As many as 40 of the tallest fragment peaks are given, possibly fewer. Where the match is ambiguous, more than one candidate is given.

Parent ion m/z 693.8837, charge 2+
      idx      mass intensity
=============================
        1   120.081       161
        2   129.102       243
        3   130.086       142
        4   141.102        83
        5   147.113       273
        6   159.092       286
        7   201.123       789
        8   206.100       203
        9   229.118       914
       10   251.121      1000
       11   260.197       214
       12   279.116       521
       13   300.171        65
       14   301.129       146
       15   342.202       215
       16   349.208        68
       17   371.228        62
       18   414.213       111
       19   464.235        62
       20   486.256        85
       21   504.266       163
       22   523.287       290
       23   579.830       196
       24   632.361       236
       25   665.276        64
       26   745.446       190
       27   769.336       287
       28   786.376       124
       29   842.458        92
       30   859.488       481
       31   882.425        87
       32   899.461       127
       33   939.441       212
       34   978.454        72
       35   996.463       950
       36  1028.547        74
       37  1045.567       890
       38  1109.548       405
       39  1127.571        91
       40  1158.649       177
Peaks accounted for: y1+ +K (147.11), y2+ +L (260.20), y4+ +DE (504.27), y5+ +K (632.36), y6+ +I (745.45), y7+ +N (859.49), y8+ +W (1045.57), y8++ (523.29), y9+ +I (1158.65), y9++ (579.83), b2+ +DL (229.12), b3+ +I (342.20), b9+ (1127.57), y1-H2O+ (129.10), y1-NH3+ (130.09), y3-H2O+ (371.23), y4-H2O+ (486.26), y7-NH3+ (842.46), y8-NH3+ (1028.55), a2+ (201.12), int(IW) (300.17), int(WN) (301.13), int(IWN) (414.21), Imm-W (159.09)
Best candidate: DLIWNIKDELK
Match confidence: high
Formula: C64H103N15O19
Matched intensity: 59%
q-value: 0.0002
Protein match: Poly [ADP-ribose] polymerase 1 (PARP1, P09874)

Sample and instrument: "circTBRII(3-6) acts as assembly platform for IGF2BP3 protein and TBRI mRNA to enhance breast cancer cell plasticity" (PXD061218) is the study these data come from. Taxonomy: Homo sapiens. The study asks how a circular RNA from the TGF-β type II receptor gene, circTGFBR2(3-6), enhances TGF-β/SMAD signalling and EMT in breast cancer cells. To find its protein partners, MDA-MB-231 cell lysates were pulled down with a biotinylated probe against the circRNA back-splice junction or a LacZ control probe, and the captured proteins were identified by mass spectrometry. The deposited run is a single combined search result. Sample details: strain: MDA-MB-231; material: cell lysate; extract: RNA pull-down with biotinylated antisense probe, on-bead tryptic digest. Peptides were generated by digestion with trypsin. Instrument: Orbitrap Exploris 480, HCD.